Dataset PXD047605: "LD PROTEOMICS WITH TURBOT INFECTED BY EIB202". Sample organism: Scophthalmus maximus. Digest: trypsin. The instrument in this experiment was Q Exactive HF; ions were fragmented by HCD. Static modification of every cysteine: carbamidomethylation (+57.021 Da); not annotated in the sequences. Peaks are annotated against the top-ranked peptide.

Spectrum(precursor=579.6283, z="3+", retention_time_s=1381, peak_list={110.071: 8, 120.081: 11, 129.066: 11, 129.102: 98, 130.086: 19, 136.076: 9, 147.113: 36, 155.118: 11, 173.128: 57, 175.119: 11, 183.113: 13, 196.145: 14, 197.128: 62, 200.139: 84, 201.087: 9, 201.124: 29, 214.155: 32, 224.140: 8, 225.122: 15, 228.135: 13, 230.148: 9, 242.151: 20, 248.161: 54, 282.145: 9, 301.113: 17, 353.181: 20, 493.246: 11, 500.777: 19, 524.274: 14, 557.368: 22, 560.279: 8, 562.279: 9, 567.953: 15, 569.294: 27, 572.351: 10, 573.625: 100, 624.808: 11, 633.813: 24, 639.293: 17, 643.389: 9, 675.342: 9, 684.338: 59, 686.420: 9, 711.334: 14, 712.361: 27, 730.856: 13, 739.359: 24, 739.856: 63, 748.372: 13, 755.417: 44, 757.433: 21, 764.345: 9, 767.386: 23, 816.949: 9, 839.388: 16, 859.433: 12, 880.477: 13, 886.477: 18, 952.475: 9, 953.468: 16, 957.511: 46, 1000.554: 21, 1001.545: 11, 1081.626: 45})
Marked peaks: 147.113 -> y1, 248.161 -> y2, 524.274 -> y4, 639.293 -> y5, 767.386 -> y6, 880.477 -> y7, 569.294 -> y9(2+), 633.813 -> y10(2+), 684.338 -> y11(2+), 748.372 -> y12(2+), 242.151 -> b2, 129.102 -> y1-H2O, 130.086 -> y1-NH3, 230.148 -> y2-H2O, 560.279 -> y9-H2O(2+), 624.808 -> y10-H2O(2+), 675.342 -> y11-H2O(2+), 739.359 -> y12-H2O(2+), 739.856 -> y12-NH3(2+), 224.140 -> b2-H2O, 225.122 -> b2-NH3, 353.181 -> b3-NH3, 711.334 -> b6-H2O, 839.388 -> b7-H2O, 952.475 -> b8-H2O, 953.468 -> b8-NH3, 214.155 -> a2, 573.625 -> precursor-H2O(3+), 120.081 -> immonium F
Leading candidate: QLQTEEQLKDFETK, probability 0.99
Calculated monoisotopic mass: 1735.8628 Da; Mass error: +0.1 ppm; Measured neutral mass: 1735.863 Da; Residues the ladder does not order: Q1-L2, E6-Q7, F11-E12